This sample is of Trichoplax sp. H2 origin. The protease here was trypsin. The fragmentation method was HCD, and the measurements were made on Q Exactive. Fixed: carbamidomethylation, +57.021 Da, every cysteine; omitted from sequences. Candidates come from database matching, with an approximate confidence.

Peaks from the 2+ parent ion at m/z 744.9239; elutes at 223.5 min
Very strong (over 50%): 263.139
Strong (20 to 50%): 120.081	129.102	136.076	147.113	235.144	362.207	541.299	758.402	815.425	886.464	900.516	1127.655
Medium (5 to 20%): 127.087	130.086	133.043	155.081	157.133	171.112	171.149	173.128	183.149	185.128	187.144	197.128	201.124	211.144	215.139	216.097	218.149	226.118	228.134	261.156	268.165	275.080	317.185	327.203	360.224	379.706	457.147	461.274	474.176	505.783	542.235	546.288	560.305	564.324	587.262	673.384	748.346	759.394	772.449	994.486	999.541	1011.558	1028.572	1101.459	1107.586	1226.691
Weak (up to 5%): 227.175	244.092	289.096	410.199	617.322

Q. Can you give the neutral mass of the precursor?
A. Applying (m/z − 1.00728) × 2 yields 1487.833 Da.

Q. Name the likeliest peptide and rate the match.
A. VYVVQGAVNDLIAK, probability 99%

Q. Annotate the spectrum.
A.
- 129.102: y1-H2O
- 130.086: y1-NH3
- 136.076: immonium Y
- 147.113: y1
- 157.133: internal IA-CO
- 171.112: internal AV
- 185.128: internal IA
- 201.124: y2-NH3
- 218.149: y2
- 227.175: internal LI
- 228.134: internal VQ
- 235.144: a2
- 263.139: b2
- 327.203: internal VVQ
- 362.207: b3
- 461.274: b4
- 505.783: y10-H2O 2+
- 564.324: y11 2+
- 673.384: y6
- 772.449: y7
- 900.516: y9
- 1011.558: y10-NH3
- 1028.572: y10
- 1127.655: y11
- 1226.691: y12